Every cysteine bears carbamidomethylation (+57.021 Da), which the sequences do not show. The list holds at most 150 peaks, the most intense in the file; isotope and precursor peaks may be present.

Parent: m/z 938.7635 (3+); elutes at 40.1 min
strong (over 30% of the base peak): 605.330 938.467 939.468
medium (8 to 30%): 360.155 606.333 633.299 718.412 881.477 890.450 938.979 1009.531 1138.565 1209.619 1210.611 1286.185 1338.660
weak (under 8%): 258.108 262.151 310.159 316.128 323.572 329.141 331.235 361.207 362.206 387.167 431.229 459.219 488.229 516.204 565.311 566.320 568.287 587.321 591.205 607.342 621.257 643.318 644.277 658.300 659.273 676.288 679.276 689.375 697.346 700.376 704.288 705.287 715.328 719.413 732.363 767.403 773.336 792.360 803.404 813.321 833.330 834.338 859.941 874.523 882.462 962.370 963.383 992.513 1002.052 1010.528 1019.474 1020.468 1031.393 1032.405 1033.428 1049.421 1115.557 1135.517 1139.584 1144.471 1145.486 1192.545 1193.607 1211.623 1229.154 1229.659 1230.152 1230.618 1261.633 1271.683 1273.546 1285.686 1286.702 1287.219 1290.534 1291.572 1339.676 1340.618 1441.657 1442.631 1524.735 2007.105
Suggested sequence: MSQDELEESIQWEAEQYIPFDVK, secure
Molecular formula: C125H184N28O44S
Mass error: -2.0 ppm
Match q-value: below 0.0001
Precursor neutral mass: 2813.269 Da
Order not fixed by the main ion series: M1-E5, I10-Q11, P19-F20, D21-K23
Assignments:
* 258.108 = internal-EQ
* 316.128 = internal-WE
* 360.155 = internal-PFD
* 361.207 = y3
* 387.167 = internal-WEA
* 459.219 = internal-PFDV
* 516.204 = internal-WEAE
* 587.321 = y5-H2O
* 591.205 = b5
* 605.330 = y5
* 606.333 = y5 13C
* 607.342 = y5 13C2
* 704.288 = b6
* 705.287 = b6 13C
* 718.412 = y6
* 719.413 = y6 13C
* 833.330 = b7
* 834.338 = b7 13C
* 881.477 = y7
* 962.370 = b8
* 992.513 = y8-NH3
* 1009.531 = y8
* 1010.528 = y8 13C
* 1031.393 = b9-H2O
* 1032.405 = b9-H2O 13C
* 1049.421 = b9
* 1138.565 = y9
* 1144.471 = b10-H2O
* 1209.619 = y10
* 1273.546 = b11-NH3
* 1290.534 = b11
* 1338.660 = y11
* 1524.735 = y12

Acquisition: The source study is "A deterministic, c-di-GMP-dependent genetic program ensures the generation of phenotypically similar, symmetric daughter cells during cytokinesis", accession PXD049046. The sample derives from Myxococcus xanthus. Experimental condition: material: cells; treatment: biotin 100 µM and cephalexin 35 µg/ml; time: 4 h; medium: 1% CTT liquid medium; extract: streptavidin enrichment of biotinylated proteins, on-bead tryptic digest. Proteins were proteolysed with trypsin. Instrument: Orbitrap Exploris 480, HCD.